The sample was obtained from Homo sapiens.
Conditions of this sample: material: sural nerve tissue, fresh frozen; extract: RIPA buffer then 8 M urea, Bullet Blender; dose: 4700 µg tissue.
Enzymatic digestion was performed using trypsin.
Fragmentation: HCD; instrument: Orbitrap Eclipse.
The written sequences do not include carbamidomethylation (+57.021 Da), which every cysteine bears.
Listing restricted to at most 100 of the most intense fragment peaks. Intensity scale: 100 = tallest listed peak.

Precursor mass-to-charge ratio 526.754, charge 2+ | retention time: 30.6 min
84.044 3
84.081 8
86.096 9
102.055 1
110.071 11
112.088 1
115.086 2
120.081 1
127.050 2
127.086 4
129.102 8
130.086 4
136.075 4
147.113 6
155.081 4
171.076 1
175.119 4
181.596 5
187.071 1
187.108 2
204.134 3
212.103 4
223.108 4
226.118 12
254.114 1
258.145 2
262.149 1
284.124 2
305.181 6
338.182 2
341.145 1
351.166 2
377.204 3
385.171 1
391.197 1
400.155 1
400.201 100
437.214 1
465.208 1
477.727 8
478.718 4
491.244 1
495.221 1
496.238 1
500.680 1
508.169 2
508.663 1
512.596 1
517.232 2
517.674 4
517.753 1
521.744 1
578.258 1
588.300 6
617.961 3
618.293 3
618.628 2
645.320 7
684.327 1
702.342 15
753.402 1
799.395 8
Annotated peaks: y1 +K (147.113); y2 +G (204.134); y3 +T (305.181); y5 +GE (491.244); y6 +P (588.300); y7 +G (645.320); y8 +G (702.342); y9 +P (799.395); y9^2 (400.201); b3 +D(-18.01)GV (254.114); b4 +P (351.166); b6 +GG (465.208); y1-18 (129.102); y1-17 (130.086); y2-17 (187.108); y8-18 (684.327); y9-18^2 (391.197); a2 (127.050); a3 (226.118); a6 (437.214); precursor-18^2 (517.753); internal PG-28 (127.086); internal PG (155.081); internal GE (187.071); internal PGG (212.103); internal PGE (284.124); internal GPGE (341.145); internal PGET (385.171); internal PGGPGE (495.221); E-18 immonium (84.044); K-17 immonium (84.081); E immonium (102.055)
Match: D(-18.01)GVPGGPGETGK
P(correct): 85%
PTMs: dehydration on D1; Chemical formula: C44H69N13O17; Theoretical neutral mass: 1051.4934 Da; Matched intensity: 72%; Bonds covered: 8 of 11; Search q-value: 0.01; Organism: Homo sapiens; Stretches of unproven order: D1-V3, G8-E9